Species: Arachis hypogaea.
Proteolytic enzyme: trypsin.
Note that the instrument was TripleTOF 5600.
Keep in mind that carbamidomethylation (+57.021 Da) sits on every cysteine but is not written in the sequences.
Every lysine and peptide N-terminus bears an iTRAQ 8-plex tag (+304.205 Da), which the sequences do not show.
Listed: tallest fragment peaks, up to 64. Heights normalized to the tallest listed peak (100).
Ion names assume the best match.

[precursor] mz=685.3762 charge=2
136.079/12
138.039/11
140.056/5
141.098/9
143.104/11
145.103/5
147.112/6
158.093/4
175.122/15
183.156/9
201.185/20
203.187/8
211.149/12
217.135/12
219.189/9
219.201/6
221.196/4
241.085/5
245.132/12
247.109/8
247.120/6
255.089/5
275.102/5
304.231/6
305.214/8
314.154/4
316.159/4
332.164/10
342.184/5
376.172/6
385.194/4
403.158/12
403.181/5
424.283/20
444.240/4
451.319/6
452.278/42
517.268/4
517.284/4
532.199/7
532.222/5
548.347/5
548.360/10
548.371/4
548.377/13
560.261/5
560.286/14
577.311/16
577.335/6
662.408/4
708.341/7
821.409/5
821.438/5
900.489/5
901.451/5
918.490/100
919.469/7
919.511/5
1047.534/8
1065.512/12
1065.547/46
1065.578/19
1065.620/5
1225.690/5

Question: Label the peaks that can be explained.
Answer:
918.490	y8
452.278	b1
424.283	a1
577.311	y5
175.122	y1
560.286	y5-NH3
332.164	int. PFS
305.214	cleaved tag
708.341	y6
376.172	int. MPF
821.438	y7
900.489	y8-H2O
342.184	int. PIM
901.451	y8-NH3
662.408	b3
158.093	y1-NH3
316.159	y3-NH3

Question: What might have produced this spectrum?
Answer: FPIMPFSAR
Match confidence: confident

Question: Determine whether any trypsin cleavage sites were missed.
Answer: Zero.

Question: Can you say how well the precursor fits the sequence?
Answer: The mass error is -11.1 ppm, as the calculated m/z is 685.3838.

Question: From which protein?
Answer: ERBB-3 BINDING PROTEIN 1 (Ahy_B04g071034, A0A444ZJQ9), residues 270 to 278; number of other genes with the same peptide: 2.